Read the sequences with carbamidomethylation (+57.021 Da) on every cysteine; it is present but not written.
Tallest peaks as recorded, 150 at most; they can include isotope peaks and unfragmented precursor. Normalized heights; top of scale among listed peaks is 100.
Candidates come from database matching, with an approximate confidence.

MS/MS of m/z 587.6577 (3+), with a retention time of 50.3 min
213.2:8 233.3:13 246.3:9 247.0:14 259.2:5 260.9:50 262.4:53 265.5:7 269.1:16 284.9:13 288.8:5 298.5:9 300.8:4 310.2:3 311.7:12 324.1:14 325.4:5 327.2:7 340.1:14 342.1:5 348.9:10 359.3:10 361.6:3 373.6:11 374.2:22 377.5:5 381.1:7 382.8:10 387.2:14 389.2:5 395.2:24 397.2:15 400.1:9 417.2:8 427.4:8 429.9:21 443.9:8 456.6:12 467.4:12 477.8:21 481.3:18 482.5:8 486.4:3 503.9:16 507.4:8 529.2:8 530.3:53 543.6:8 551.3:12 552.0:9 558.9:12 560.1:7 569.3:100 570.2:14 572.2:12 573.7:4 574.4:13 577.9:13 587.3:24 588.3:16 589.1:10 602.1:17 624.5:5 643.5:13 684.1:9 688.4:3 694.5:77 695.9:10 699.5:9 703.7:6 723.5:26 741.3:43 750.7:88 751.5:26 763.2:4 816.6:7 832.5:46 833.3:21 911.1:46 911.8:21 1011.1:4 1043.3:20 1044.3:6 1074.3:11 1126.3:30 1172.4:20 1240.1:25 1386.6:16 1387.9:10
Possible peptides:
- PYITDILAREVLDSR [99%]
Mods: none | Matched intensity: 29% | Organism: Trichococcus patagoniensis | Order taken from the database: T4-I6, L7-R9, V11-R15
Fragment assignments: 260.9 b2, 374.2 b3, 530.3 y9++, 572.2 b5-H2O or y5-NH3, 694.5 y12++, 741.3 b13-H2O++, 750.7 y13++ or b13++, 832.5 y14++, 1043.3 b9, 1044.3 b9 iso1, 1172.4 b10

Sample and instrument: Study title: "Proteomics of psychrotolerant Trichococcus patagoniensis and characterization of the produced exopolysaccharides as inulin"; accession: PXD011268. The material is from Trichococcus patagoniensis. Conditions of this sample: strain: DSM 18806T; material: cells; treatment: growth at 30 °C; extract: French press lysate, in-gel tryptic digest; fraction: gel slice b. The peptides result from digestion with trypsin. Recorded with CID fragmentation (instrument: LTQ Orbitrap). Fragments were measured at unit resolution, so match them within 0.5 m/z.